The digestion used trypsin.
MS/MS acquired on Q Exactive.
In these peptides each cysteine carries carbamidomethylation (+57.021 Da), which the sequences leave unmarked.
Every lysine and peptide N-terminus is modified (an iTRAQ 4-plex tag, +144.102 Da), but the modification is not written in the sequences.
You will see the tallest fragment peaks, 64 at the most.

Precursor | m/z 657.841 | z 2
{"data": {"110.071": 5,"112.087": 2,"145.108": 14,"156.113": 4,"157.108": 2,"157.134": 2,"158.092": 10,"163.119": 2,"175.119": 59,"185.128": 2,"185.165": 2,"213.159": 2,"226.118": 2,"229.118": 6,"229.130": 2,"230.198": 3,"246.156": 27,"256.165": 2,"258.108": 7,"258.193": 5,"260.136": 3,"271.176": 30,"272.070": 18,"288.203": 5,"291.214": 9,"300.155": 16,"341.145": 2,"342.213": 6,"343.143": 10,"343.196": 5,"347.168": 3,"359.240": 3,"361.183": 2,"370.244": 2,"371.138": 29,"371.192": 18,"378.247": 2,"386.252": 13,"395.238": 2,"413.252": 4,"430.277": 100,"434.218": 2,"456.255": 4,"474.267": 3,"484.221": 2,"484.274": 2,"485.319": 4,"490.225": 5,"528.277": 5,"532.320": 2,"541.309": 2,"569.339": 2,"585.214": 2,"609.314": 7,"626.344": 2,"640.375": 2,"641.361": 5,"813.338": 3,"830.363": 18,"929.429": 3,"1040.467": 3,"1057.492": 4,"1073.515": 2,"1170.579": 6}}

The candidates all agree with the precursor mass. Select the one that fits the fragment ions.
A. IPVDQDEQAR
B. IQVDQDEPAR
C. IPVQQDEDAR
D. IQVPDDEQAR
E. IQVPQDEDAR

IQVPQDEDAR, option E. Matching the b and y ions to the spectrum gives 5 for A, 8 for B, 6 for C, 8 for D and 10 for E.

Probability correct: 99%
Peak labels: 112.087 = immonium R-NH3; 145.108 = tag ion; 157.108 = y1-H2O; 158.092 = y1-NH3; 175.119 = y1; 229.130 = y2-NH3; 230.198 = a1; 246.156 = y2; 258.193 = b1; 341.145 = internal PQD; 361.183 = y3; 386.252 = b2; 485.319 = b3; 490.225 = y4; 585.214 = internal PQDED; 813.338 = y7-NH3; 830.363 = y7; 929.429 = y8; 1040.467 = y9-NH3; 1057.492 = y9